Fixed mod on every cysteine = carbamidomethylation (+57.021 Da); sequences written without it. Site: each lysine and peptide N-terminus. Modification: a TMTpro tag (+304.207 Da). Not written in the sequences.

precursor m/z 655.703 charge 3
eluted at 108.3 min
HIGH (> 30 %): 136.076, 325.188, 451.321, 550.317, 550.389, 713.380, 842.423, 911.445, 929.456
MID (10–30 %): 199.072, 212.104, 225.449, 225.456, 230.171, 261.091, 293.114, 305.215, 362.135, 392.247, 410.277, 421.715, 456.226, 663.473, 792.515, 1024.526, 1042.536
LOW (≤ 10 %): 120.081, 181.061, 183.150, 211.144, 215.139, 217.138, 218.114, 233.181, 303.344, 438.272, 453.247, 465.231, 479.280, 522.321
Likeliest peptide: SSAYESLMEIVK (prob. 0.99)
Modified residues: only the fixed ones; Theoretical neutral mass: 1964.0786 Da; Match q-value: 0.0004; Species: Rattus norvegicus; Precursor neutral mass: 1964.087 Da
Peak assignments: 136.076 is imm(Y); 261.091 is internal ME; 293.114 is internal YE; 305.215 is tag ion; 392.247 is b1; 451.321 is y1; 479.280 is b2; 522.321 is a3; 550.317 is b3; 550.389 is y2; 663.473 is y3; 713.380 is b4; 792.515 is y4; 842.423 is b5; 911.445 is b6-H2O; 929.456 is b6; 1024.526 is b7-H2O; 1042.536 is b7

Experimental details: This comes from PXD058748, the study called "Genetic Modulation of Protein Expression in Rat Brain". Origin (species): Rattus norvegicus. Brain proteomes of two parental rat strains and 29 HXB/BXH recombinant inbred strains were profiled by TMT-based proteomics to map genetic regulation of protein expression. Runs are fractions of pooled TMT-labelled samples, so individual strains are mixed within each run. Sample conditions: material: whole brain. Protein digestion was performed with trypsin. Fragmentation: HCD; instrument: Orbitrap Fusion.